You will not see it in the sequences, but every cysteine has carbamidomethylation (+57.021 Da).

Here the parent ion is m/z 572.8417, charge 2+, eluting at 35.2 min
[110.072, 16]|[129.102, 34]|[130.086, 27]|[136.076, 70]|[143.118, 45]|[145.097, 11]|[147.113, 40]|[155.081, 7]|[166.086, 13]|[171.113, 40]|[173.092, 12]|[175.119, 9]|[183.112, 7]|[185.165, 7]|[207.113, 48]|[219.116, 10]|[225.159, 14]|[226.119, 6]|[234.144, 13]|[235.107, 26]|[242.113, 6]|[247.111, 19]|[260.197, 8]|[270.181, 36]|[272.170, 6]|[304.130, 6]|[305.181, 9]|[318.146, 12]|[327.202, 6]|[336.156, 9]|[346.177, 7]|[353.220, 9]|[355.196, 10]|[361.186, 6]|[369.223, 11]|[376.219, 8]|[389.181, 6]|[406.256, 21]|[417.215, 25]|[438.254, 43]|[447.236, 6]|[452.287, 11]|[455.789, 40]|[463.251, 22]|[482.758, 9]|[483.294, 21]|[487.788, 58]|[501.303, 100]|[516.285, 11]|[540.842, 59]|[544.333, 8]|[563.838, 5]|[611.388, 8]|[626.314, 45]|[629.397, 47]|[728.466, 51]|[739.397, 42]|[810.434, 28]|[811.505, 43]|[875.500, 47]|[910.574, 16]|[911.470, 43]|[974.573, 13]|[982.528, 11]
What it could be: {"GLVM(ox)VKPGSIK": "firm"}
Mods: oxidation on M4; Theoretical neutral mass: 1143.6686 Da; Protein's organism: Homo sapiens; Stretches of unproven order: P7-S9
Fragment assignments:
129.102	y1-H2O+
130.086	y1-NH3+
143.118	a2+
147.113	y1+
155.081	int PG
171.113	b2+
219.116	int VM(ox)-CO
242.113	int PGS
247.111	int VM(ox)
260.197	y2+
270.181	b3+
346.177	int VM(ox)V
353.220	b4-CH4SO+
355.196	int PGSI
406.256	y8-CH4SO++
417.215	b4+
438.254	y8++
452.287	b5-CH4SO+
455.789	y9-CH4SO++
483.294	y5-H2O+
487.788	y9++
501.303	y5+
516.285	b5+
540.842	precursor-CH4SO++
544.333	y10++
563.838	precursor-H2O++
611.388	y6-H2O+
629.397	y6+
728.466	y7+
811.505	y8-CH4SO+
875.500	y8+
910.574	y9-CH4SO+
974.573	y9+

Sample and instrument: The sample under study is from Homo sapiens. Protein cleavage by trypsin. The data were collected using HCD fragmentation.